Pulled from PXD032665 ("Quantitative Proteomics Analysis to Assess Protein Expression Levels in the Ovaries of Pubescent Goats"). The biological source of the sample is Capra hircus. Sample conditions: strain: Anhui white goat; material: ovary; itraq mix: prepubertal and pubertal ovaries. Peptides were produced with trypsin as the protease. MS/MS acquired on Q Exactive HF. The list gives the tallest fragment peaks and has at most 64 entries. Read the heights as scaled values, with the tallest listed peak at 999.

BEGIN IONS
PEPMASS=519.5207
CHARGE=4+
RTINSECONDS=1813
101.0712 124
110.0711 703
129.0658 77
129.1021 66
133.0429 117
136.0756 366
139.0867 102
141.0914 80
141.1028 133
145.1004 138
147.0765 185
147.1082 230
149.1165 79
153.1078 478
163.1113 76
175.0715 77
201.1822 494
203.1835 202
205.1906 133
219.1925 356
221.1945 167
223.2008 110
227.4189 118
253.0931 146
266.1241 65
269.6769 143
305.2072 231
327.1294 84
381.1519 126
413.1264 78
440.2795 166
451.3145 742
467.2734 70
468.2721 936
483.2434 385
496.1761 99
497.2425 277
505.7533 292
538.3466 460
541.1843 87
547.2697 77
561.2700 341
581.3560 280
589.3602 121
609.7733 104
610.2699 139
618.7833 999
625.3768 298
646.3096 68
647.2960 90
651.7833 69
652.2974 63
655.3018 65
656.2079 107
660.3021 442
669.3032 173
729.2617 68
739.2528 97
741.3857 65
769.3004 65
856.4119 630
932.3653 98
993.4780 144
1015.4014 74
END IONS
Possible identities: {"(+304.21)-YIC(+57.02)DHQDTLSSK(+304.21)": "99%"}
Precursor error: -3.7 ppm
Share of listed intensity explained: 61%
Bonds covered: 11 of 11
Precursor neutral mass: 2074.054 Da
Peaks accounted for:
- b7(2+), 618.7833
- b1, 468.2721
- y1, 451.3145
- H immonium, 110.0711
- b4, 856.4119
- y2, 538.3466
- b8-18(2+), 660.3021
- Y immonium, 136.0756
- b6(2+), 561.2700
- y3, 625.3768
- b2, 581.3560
- b5(2+), 497.2425
- internal SS-28, 147.0765
- b8(2+), 669.3032
- a1, 440.2795
- internal DH, 253.0931
- b5, 993.4780
- y2(2+), 269.6769
- b7-17(2+), 610.2699
- internal DHQ, 381.1519
- Q immonium, 101.0712
- C(cam) immonium, 133.0429
- b7-18(2+), 609.7733
- internal DHQD, 496.1761
- internal SS, 175.0715
- b3, 741.3857
- internal HQ, 266.1241